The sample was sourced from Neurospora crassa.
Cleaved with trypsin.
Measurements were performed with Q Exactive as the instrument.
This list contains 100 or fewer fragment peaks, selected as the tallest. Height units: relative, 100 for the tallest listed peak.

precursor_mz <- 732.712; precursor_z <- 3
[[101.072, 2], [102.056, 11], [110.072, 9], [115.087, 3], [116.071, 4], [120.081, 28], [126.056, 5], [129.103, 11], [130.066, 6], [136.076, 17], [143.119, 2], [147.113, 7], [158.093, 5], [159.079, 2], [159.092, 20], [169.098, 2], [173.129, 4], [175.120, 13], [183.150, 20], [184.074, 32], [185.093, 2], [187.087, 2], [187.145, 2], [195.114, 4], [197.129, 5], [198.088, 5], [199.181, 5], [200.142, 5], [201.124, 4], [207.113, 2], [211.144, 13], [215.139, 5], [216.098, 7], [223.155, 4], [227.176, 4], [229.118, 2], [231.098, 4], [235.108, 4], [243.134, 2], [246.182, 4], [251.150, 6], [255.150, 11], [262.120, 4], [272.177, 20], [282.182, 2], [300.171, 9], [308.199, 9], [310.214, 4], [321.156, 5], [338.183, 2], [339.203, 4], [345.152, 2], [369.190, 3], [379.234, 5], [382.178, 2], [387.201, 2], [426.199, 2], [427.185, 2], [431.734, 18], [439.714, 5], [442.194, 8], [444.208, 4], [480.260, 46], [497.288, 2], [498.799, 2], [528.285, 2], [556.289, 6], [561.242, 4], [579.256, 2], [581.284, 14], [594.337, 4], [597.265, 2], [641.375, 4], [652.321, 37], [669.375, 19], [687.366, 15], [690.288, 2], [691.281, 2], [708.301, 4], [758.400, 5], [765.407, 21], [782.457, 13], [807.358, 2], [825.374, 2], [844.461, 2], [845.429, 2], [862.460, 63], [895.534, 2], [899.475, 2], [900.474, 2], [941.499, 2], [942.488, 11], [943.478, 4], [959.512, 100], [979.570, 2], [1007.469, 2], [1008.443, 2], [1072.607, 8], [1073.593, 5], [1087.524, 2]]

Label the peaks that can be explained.
- 175.120: y1 +R
- 338.183: y2 +Y
- 581.284: y4 +GW
- 652.321: y5 +A
- 765.407: y6 +L
- 862.460: y7 +P
- 431.734: y7²⁺
- 959.512: y8 +P
- 480.260: y8²⁺
- 758.400: y13²⁺
- 300.171: b2 +WL
- 387.201: b3 +S
- 158.093: y1-NH3
- 321.156: y2-NH3
- 845.429: y7-NH3
- 942.488: y8-NH3
- 528.285: y9-NH3²⁺
- 369.190: b3-H2O
- 1007.469: b8-H2O
- 1008.443: b8-NH3
- 272.177: a2
- 173.129: int LS-CO
- 183.150: int LP-CO
- 195.114: int PP
- 198.088: int NT-H2O
- 201.124: int LS
- 207.113: int SF-CO
- 211.144: int LP
- 216.098: int NT
- 229.118: int EV
- 231.098: int TE
- 235.108: int SF
- 262.120: int FN
- 282.182: int PLA
- 308.199: int LPP
- 310.214: int VLP
- 339.203: int PLAG
- 379.234: int PPLA
- 382.178: int SFF
- 444.208: int NTEV
- 102.056: E immonium
- 120.081: F immonium
- 136.076: Y immonium
- 159.092: W immonium

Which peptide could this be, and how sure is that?
#1 WLSFFNTEVLPPLAGWYR (0.99)

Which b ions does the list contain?
b2 and b3.

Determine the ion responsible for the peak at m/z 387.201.
m/z 387.201: b3, the first 3 residues (WLS), charge 1+.

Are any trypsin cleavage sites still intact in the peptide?
Missed cleavages: none.

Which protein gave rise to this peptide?
Elongation factor 1-gamma (NCU03826, Q7S7R7), residues 96 to 113.